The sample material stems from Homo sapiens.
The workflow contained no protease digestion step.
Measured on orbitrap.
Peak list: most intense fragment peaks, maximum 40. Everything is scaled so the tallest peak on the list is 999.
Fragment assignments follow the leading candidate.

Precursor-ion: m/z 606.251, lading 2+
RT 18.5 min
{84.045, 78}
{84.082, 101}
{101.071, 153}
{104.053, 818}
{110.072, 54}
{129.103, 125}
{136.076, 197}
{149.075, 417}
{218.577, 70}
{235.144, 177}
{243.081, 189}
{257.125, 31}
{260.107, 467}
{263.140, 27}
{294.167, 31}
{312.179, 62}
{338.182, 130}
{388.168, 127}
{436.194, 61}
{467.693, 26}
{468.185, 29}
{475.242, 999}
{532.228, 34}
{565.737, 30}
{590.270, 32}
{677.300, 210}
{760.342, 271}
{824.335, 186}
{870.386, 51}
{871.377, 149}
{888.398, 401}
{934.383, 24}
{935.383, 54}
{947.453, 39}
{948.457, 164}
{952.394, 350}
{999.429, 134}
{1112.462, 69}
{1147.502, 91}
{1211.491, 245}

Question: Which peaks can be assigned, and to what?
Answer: y2 at 338.182; y3 at 475.242; y4 at 590.270; y5 at 677.300; y6 at 824.335; y7 at 952.394; b2 at 260.107; b3 at 388.168; y6-CH4SO at 760.342; y7-CH4SO at 888.398; y7-H2O at 934.383; y7-H2O 2+ at 467.693; y7-NH3 2+ at 468.185; b2-NH3 at 243.081; precursor at 1211.491; int QQ at 257.125; int HR at 294.167; Q-NH3 immonium at 84.045; Q immonium at 101.071; M immonium at 104.053; H immonium at 110.072; Y immonium at 136.076

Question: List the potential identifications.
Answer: MQQM(+15.99)SDHRY
ID confidence: near certain, 99%

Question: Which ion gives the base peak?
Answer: At m/z 475.242: y3, corresponding to the last 3 residues (HRY), charge 1+.

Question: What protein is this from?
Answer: N(G),N(G)-dimethylarginine dimethylaminohydrolase 1 (DDAH1, O94760), residues 201 to 209.